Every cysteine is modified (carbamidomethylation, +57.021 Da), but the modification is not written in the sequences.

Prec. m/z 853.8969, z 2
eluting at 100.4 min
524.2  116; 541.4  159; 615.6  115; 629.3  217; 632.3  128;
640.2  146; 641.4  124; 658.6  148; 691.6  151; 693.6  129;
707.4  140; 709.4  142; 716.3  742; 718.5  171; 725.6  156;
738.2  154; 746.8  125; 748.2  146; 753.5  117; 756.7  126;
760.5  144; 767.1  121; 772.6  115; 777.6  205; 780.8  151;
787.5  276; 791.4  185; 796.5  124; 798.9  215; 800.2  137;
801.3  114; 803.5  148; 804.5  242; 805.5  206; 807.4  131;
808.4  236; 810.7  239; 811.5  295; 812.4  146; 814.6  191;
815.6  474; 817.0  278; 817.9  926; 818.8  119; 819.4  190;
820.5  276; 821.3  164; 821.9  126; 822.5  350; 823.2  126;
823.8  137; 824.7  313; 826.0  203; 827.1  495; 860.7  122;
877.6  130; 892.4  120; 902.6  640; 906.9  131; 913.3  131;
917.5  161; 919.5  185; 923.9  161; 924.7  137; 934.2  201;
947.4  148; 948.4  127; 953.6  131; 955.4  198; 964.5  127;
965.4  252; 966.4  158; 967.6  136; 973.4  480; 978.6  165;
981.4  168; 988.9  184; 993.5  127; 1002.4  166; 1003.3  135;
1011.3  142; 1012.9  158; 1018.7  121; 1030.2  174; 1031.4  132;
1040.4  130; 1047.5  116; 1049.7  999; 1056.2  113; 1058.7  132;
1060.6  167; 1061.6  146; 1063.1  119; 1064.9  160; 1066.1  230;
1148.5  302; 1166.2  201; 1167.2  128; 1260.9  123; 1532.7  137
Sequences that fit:
1) TIADSAVFSVSM[Oxidation]CFR 0.99
Calculated mass: 1705.7804 Da; Intensity explained: 24%; Source protein: Alpha-2-macroglobulin like 1 (A2ML1, A0A8V0ZQ48); Position in protein: 124-138; Protein's organism: Gallus gallus; Residues the ladder does not order: T1-A6, M12-F14
Fragment assignments:
541.4  b6-H2O+
629.3  y4+
716.3  y5+
787.5  b8-H2O+
815.6  y6+
892.4  b9+
902.6  y7+
973.4  b10-H2O+
1049.7  y8+
1060.6  b11-H2O+
1148.5  y9+
1532.7  b14+

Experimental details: In terms of species, the sample is from Gallus gallus. Recorded for this sample: strain: Lohmann Tradition laying hens; material: egg vitelline membrane; time: 28 days storage; treatment: storage at 4 °C. Digestion: trypsin. Instrument used: LTQ Orbitrap Velos. Fragment tolerance: 0.5 m/z.